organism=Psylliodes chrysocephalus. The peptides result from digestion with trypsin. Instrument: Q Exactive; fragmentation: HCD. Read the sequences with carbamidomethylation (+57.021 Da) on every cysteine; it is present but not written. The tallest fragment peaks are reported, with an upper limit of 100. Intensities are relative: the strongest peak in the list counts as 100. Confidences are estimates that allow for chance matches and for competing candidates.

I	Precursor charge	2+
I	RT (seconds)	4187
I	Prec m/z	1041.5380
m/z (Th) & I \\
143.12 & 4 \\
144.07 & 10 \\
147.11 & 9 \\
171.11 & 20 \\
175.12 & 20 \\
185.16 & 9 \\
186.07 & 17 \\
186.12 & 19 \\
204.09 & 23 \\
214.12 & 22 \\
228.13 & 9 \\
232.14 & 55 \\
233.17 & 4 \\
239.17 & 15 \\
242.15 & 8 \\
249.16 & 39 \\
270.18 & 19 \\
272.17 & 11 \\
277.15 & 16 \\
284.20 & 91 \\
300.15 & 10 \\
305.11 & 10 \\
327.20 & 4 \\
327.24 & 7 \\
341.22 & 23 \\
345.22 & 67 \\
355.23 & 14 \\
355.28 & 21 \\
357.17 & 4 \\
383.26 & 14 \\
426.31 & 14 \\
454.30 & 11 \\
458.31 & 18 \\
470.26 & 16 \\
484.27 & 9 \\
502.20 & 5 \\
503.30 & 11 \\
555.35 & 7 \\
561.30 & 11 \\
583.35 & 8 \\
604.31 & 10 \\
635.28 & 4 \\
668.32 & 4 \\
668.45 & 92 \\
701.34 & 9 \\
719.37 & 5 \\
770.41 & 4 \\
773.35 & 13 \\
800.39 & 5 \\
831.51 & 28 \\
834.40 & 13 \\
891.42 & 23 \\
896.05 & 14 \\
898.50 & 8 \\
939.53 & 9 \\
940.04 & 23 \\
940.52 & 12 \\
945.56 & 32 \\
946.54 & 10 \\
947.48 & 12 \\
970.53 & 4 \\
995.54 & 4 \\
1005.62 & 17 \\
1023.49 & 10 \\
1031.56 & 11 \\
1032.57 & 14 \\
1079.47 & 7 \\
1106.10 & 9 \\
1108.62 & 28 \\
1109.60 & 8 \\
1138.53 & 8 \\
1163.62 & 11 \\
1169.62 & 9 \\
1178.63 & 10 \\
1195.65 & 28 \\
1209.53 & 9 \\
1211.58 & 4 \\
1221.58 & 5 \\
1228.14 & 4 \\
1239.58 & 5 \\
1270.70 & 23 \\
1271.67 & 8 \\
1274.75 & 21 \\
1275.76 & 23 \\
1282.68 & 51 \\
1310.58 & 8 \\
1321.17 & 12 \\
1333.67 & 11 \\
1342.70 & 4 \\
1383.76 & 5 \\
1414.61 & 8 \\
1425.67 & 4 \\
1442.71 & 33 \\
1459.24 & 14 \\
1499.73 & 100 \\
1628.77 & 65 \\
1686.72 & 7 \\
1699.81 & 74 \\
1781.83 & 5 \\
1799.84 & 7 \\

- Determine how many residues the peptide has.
  Peptide length = 19 residues.

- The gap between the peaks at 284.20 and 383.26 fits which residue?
  A residue mass of 99.07, that of valine (V), matches the observed gap of 99.06.

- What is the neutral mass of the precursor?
  In daltons, 2081.061, from (m/z − 1.00728) × 2.

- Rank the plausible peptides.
  LGLVAEGCSSYNYPLILGR
Est. probability: 99%
Competing matches: none found

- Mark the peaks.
  a(2) (143.12) | b(2) (171.11) | y(1) (175.12) | y(2) (232.14) | internal GLV (270.18) | b(3) (284.20) | internal VAE (300.15) | internal GLVA (341.22) | y(3) (345.22) | b(4) (383.26) | a(5) (426.31) | b(5) (454.30) | y(4) (458.31) | a(6) (555.35) | b(6) (583.35) | y(6) (668.45) | b(8) (800.39) | y(7) (831.51) | y(8) (945.56) | y(17)-18(2+) (947.48) | y(9) (1108.62) | y(10)-17 (1178.63) | y(10) (1195.65) | y(11) (1282.68) | y(12)-17 (1425.67) | y(12) (1442.71) | y(13) (1499.73) | y(14) (1628.77) | y(15) (1699.81)

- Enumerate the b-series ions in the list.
  b2, b3, b4, b5, b6 and b8.

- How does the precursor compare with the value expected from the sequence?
  Error -0.1 ppm vs. calculated m/z 1041.5381.